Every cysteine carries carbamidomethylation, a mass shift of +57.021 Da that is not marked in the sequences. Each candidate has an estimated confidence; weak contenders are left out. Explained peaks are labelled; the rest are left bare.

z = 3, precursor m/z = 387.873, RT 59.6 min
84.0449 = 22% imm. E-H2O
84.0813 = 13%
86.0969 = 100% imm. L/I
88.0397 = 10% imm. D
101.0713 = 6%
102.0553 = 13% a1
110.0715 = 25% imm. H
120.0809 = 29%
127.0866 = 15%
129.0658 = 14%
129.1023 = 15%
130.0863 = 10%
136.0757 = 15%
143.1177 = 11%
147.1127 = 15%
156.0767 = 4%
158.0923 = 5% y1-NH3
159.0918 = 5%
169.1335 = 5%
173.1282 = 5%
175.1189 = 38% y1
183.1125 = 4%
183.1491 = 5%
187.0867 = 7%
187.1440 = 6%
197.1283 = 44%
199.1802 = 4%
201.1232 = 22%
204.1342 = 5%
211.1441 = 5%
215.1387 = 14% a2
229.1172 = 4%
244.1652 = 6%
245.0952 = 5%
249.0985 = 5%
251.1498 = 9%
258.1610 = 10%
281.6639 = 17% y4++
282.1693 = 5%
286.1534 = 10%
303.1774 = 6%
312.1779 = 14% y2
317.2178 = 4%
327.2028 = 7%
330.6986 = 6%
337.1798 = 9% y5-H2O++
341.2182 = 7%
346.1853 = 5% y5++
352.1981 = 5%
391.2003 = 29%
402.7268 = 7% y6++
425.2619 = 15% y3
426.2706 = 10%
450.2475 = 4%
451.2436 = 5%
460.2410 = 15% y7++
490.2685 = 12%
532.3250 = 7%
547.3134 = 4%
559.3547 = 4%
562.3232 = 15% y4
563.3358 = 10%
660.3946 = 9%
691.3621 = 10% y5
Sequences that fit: {"EIDLEHLHR": "99%"}
Monoisotopic mass: 1160.5938 Da
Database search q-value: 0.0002
Protein's organism: Mus musculus
Observed mass: 1160.597 Da

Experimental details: The origin of the sample is Mus musculus. Sample details: genotype: wild type. Digestion: trypsin. Instrument: Q Exactive Plus, HCD.